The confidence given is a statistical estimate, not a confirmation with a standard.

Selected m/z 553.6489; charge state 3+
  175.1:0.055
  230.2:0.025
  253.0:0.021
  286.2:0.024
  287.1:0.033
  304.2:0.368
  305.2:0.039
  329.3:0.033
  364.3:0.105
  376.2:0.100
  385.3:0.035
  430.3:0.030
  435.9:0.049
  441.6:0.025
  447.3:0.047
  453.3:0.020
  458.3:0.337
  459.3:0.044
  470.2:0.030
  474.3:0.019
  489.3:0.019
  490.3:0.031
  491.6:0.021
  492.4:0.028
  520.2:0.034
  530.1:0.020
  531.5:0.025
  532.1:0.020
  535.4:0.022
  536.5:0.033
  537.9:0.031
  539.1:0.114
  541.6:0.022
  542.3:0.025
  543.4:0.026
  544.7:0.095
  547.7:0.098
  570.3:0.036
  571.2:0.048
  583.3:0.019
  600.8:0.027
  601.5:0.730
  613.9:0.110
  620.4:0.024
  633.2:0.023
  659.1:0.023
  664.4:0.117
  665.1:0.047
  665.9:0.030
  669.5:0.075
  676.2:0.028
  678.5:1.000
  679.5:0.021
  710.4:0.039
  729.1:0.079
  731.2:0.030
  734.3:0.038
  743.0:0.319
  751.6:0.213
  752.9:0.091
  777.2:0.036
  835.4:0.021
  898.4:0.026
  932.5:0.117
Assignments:
y1 +R	175.1
y2 +E	304.2
y4 +SE	520.2
y6 +TL	734.3
y7 +T	835.4
y8 +P	932.5
y9++ +R	544.7
y10++ +L	601.5
b1 +[TMT6plex]-V	329.3
b2 +E	458.3
b4++ +LR	364.3
b8++	570.3
b9++ +S	613.9
b10++ +E	678.5
b11++ +E	743.0
y2-NH3	287.1
b4-NH3	710.4
a2	430.3
a3	543.4
prec-H2O+++	547.7
b2 isotope	459.3
Candidates, best first: {"[TMT6plex]-VELRPTTLSEER": "99%"}
Precursor mass error: +2.8 ppm
Cleavages seen: 10 of 11
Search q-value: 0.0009
Observed mass: 1657.925 Da

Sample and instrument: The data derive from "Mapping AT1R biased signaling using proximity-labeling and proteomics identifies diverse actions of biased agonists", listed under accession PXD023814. The sample was taken from Homo sapiens. Sample details: material: cells (streptavidin-enriched proximity-labeled proteins); genotype: doxycycline-inducible AT1R-APEX overexpression; extract: biotin-streptavidin enrichment; method: TMT multiplexed labeling, Orbitrap. Cleavage enzyme: trypsin. The technique used to fragment the peptides was CID. Fragment masses are of low resolution, good to about 0.5 m/z.